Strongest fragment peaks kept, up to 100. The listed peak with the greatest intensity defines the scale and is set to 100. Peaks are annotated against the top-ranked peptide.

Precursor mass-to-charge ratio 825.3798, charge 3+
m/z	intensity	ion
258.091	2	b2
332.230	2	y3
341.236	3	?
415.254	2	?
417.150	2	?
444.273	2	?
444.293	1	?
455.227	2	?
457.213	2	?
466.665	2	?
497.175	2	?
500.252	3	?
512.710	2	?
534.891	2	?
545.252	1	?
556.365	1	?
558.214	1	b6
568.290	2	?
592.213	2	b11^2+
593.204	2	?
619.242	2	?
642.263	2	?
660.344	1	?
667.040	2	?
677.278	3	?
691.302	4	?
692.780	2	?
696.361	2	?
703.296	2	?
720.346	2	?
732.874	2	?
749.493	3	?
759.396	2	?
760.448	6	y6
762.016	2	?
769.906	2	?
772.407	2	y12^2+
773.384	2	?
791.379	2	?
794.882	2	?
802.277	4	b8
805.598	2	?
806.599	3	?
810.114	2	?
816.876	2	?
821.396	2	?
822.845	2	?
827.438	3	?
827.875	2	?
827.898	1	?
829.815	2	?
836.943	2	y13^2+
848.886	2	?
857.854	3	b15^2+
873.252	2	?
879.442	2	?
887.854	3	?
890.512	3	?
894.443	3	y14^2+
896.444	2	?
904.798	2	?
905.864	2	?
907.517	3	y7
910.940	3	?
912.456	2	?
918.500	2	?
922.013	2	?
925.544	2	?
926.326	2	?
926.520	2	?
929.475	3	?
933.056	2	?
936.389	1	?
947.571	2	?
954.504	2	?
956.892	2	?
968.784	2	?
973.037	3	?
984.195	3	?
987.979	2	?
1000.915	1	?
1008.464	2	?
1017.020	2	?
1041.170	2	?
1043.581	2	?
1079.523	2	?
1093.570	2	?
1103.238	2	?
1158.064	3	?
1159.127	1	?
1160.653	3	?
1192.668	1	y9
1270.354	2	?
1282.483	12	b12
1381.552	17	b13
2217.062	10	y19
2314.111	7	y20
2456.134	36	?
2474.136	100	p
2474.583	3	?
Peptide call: C(cam)PGGEGEDEHDVVWFWLEKGK, probability 99%
Calculated monoisotopic mass: 2473.1009 Da | Mass error: +6.7 ppm | Matched intensity: 46% | Bond coverage: 12 of 20 | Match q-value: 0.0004 | Order taken from the database: G3-G6, H10-D11, W16-E18, K19-K21

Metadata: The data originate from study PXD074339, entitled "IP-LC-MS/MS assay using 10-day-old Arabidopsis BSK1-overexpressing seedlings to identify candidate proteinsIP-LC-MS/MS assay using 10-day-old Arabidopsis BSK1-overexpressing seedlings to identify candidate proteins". Derived from Arabidopsis thaliana. Sample conditions: material: seedlings; time: 10 days; extract: anti-GFP immunoprecipitation. The proteins had been digested by trypsin. Acquisition: CID on timsTOF Pro.